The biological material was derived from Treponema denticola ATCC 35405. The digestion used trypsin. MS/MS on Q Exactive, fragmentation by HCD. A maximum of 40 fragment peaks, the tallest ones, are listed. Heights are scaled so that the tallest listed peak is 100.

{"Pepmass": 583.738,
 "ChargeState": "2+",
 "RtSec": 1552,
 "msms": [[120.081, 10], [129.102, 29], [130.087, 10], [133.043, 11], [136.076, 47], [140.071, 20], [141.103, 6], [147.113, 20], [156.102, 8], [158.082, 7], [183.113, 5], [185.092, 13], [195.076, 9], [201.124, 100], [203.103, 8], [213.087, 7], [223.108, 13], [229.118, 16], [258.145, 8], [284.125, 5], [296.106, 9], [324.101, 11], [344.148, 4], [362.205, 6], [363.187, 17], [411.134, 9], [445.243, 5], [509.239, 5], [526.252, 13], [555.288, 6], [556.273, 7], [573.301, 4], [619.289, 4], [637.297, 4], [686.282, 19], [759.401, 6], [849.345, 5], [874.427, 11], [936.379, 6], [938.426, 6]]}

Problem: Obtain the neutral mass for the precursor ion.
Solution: That works out to 1165.461 Da: (m/z − 1.00728) × 2.

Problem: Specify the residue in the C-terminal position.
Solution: K (lysine).

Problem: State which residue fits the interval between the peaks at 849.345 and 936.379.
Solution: The difference is 87.034, which corresponds to serine (S), residue mass 87.032.

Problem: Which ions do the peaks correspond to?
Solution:
ion	m/z
y1-H2O	129.102
y1-NH3	130.087
imm. C(cam)	133.043
imm. Y	136.076
y1	147.113
a2	203.103
b2-H2O	213.087
y2-H2O	258.145
y3	363.187
internal SYC[Carbamidomethyl]	411.134
y4	526.252
y5	686.282
y6	849.345
y7	936.379

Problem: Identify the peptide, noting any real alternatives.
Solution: ETSYC[Carbamidomethyl]YSEK 0.99

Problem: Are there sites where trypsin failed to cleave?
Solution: Count: 0.